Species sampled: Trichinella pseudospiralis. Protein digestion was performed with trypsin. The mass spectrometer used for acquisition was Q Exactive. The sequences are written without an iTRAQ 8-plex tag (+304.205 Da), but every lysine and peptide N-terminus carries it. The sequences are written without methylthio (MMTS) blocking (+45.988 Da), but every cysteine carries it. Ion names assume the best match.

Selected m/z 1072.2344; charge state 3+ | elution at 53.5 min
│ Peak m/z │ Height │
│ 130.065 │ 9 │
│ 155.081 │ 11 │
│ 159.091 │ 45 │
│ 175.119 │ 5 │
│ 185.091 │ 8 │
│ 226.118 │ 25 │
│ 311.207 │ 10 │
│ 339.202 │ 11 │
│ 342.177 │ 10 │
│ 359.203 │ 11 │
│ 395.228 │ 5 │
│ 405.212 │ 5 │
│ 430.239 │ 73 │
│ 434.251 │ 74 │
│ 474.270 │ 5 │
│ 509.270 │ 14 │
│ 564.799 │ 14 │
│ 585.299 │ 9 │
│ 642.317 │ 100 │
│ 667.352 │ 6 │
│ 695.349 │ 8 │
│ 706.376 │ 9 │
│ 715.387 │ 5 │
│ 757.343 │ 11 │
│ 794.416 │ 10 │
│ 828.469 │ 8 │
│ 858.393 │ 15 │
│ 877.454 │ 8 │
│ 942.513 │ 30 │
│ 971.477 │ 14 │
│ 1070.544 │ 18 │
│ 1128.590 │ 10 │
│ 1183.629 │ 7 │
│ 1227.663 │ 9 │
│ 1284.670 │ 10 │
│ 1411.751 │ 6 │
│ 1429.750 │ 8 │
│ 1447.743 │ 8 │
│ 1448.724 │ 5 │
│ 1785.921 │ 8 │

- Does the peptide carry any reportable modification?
  None to report.

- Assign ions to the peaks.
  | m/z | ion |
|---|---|
| 175.119 | y1 +R |
| 359.203 | y3 +PS |
| 430.239 | y4 +A |
| 642.317 | y6 +PD |
| 757.343 | y7 +D |
| 858.393 | y8 +T |
| 971.477 | y9 +L |
| 1070.544 | y10 +V |
| 1183.629 | y11 +I |
| 1284.670 | y12 +T |
| 1447.743 | y13 +Y |
| 1785.921 | y17 |
| 434.251 | b1 +E |
| 715.387 | b4 +PPS |
| 828.469 | b5 +L |
| 942.513 | b6 +N |
| 1128.590 | b7 +W |
| 1227.663 | b8 +V |
| 1429.750 | b10 +TT |
| 342.177 | y3-NH3 |
| 1411.751 | b10-H2O |
| 155.081 | internal-PG |
| 185.091 | internal-PS |
| 226.118 | internal-PGA |
| 339.202 | internal-PGAL |
| 395.228 | internal-PPSL |
| 405.212 | internal-GALY |
| 509.270 | internal-PPSLN |
| 695.349 | internal-PPSLNW |
| 159.091 | immonium W |

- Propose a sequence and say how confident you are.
  #1 EPPSLNWVTTPGALYTIVLTDPDAPSR 0.99